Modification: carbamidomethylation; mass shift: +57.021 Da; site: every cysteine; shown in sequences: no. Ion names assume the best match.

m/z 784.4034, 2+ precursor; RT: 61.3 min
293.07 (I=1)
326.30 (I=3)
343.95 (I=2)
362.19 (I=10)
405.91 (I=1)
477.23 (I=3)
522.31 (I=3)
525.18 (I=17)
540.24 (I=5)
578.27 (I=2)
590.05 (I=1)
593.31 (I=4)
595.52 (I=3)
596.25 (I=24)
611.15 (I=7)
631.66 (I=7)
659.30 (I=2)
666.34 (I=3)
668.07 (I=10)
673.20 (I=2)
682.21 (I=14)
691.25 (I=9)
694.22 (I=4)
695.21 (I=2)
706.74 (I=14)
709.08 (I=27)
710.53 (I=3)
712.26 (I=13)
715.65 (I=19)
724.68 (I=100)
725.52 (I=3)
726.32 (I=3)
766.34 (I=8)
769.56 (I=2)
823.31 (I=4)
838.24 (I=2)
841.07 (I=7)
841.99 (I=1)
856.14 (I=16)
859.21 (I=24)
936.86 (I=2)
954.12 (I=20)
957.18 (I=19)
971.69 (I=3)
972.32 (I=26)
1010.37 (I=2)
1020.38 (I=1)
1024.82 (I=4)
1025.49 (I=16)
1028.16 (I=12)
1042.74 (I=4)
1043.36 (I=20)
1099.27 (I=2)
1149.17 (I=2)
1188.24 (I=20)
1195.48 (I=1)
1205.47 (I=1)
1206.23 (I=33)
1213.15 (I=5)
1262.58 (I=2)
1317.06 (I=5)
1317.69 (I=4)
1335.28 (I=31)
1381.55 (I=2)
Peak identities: {"1206.23": "b12", "1335.28": "b13", "709.08": "y6", "972.32": "b10", "859.21": "b9", "596.25": "y5", "1188.24": "b12-H2O", "1043.36": "b11", "954.12": "b10-H2O", "957.18": "y8", "525.18": "y4", "856.14": "y7", "1025.49": "b11-H2O", "712.26": "b8", "1028.16": "y9", "362.19": "y3", "691.25": "y6-H2O", "611.15": "b7", "540.24": "b6", "694.22": "b8-H2O", "593.31": "b7-H2O", "1099.27": "y10", "1381.55": "y13", "1010.37": "y9-H2O"}
Putative IDs:
1) SVPANAATFLAYEIT | confident, 99%
Modifications: none; Calculated mass: 1566.7930 Da; Precursor mass error: -0.5 ppm; Explained intensity: 59%; Bonds covered: 10 of 14; Source protein: Os10g0573800 protein (Os10g0573800, A3C7K0); Precursor neutral mass: 1566.792 Da; Order not shown by the fragments: S1-V2, P3-N5, I14-T15

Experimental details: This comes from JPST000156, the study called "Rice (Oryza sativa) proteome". The sample was sourced from Oryza sativa. Sample details: material: undifferentiated cultured cells; extract: tryptic digest; fraction: SCX flow-through. Protease used: trypsin. Spectra were recorded on LTQ Orbitrap using CID fragmentation. Fragments were measured at unit resolution, so match them within 0.5 m/z.